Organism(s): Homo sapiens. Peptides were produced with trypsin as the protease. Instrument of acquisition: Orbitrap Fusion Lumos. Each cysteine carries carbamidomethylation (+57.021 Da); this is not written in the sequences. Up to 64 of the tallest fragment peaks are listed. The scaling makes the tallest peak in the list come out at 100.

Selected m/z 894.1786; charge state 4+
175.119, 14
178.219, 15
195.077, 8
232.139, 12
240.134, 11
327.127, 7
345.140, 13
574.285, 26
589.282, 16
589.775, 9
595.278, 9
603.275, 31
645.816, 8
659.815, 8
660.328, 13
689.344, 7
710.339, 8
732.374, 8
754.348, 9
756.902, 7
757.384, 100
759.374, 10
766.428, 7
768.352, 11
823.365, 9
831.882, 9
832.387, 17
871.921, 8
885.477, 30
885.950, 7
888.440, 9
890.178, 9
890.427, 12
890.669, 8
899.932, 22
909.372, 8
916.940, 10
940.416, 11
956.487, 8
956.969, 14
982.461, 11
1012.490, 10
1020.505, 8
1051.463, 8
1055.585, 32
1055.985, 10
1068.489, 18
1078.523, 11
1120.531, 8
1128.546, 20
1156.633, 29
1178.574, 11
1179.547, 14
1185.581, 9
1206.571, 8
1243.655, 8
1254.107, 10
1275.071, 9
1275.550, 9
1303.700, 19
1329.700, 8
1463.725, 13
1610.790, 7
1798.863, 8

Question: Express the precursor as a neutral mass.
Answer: Neutral mass: 3572.685 Da; formula: (m/z − 1.00728) × 4.

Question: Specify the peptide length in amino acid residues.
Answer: 30 residues in total.

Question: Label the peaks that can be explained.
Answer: 175.119 [y1], 660.328 [y5], 757.384 [y6], 885.477 [y7], 1055.585 [y9], 1156.633 [y10], 1303.700 [y11], 1463.725 [y12], 732.374 [y12(2+)], 1610.790 [y13], 1798.863 [y15], 899.932 [y15(2+)], 956.487 [y16(2+)], 1020.505 [y17(2+)], 1128.546 [y19(2+)], 754.348 [b7], 940.416 [b8], 1068.489 [b9], 603.275 [b10(2+)], 659.815 [b11(2+)], 710.339 [b12(2+)], 831.882 [b14(2+)], 888.440 [b15(2+)], 916.940 [b16(2+)], 982.461 [b17(2+)], 1055.985 [b18(2+)], 240.134 [b2-H2O], 1051.463 [b9-NH3], 823.365 [b14-NH3(2+)], 327.127 [int(TDQ-H2O)], 345.140 [int(TDQ)], 832.387 [b14(2+) iso1]

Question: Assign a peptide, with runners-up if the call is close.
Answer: KEGSTHNWQHITDQIGMFCFTGLKPEQVER
Assignment confidence: 0.99

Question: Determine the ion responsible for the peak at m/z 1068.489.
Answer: The peak at m/z 1068.489 is the ion b9, which here means the first 9 residues (KEGSTHNWQ), charge 1+.

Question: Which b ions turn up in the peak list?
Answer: b7, b8, b9, b10, b11, b12, b14, b15, b16, b17 and b18.